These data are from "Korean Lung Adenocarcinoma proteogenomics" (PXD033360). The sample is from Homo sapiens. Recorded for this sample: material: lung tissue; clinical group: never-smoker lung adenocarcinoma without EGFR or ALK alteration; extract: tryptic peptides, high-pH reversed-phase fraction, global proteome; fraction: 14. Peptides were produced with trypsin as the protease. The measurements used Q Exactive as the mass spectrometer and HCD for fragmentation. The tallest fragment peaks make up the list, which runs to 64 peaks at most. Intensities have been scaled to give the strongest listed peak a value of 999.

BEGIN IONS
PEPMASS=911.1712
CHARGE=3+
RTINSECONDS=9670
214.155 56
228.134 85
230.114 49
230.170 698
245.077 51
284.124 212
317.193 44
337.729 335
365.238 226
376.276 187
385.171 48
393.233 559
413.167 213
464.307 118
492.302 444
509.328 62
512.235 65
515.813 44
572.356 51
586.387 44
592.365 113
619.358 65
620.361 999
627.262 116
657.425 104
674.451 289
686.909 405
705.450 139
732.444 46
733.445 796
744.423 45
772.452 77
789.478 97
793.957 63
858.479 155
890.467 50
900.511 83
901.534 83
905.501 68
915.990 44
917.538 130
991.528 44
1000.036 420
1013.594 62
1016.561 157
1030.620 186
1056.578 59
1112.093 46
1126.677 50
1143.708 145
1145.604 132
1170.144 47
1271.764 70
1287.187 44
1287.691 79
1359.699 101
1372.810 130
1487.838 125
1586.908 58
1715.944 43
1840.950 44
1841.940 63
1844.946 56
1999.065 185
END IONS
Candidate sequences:
1. [TMT6plex]-YVQLPADEVDTQLLQDAARK[TMT6plex] [0.99]
Formula: C115[13C]8H201N29[15N]2O38 | Calculated monoisotopic mass: 2730.4958 Da | Precursor mass error: -1.5 ppm | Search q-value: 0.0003 | From protein: U6 snRNA-associated Sm-like protein LSm2 (LSM2, Q9Y333) | Position in protein: 69-88 | Organism: Homo sapiens | Observed mass: 2730.492 Da | Residues whose order the peaks leave open: P5-A6, A17-R19
Matched peaks:
m/z 228.134: int(VQ)
m/z 230.114: int(TQ)
m/z 230.170: intact tag
m/z 245.077: int(DE)
m/z 284.124: int(PAD)
m/z 337.729: y4^2+
m/z 365.238: a1
m/z 376.276: y1
m/z 393.233: b1
m/z 413.167: int(PADE)
m/z 464.307: a2
m/z 492.302: b2
m/z 512.235: int(PADEV)
m/z 515.813: y7^2+
m/z 572.356: y8^2+
m/z 586.387: y3-NH3
m/z 592.365: a3
m/z 620.361: b3
m/z 627.262: int(PADEVD)
m/z 657.425: y4-NH3
m/z 674.451: y4
m/z 686.909: y10^2+
m/z 705.450: a4
m/z 733.445: b4
m/z 744.423: y11^2+
m/z 772.452: y5-NH3
m/z 789.478: y5
m/z 793.957: y12^2+
m/z 858.479: y13^2+
m/z 900.511: y6-NH3
m/z 901.534: b6
m/z 905.501: p-NH3^3+
m/z 915.990: y14^2+
m/z 917.538: y6
m/z 991.528: y16-NH3^2+
m/z 1000.036: y16^2+
m/z 1013.594: y7-NH3
m/z 1016.561: b7
m/z 1030.620: y7
m/z 1056.578: y17^2+
m/z 1112.093: y18-NH3^2+
m/z 1126.677: y8-NH3
m/z 1143.708: y8
m/z 1145.604: b8
m/z 1170.144: y19^2+
m/z 1271.764: y9
m/z 1359.699: b10
m/z 1372.810: y10
m/z 1487.838: y11
m/z 1586.908: y12
m/z 1715.944: y13
m/z 1999.065: y16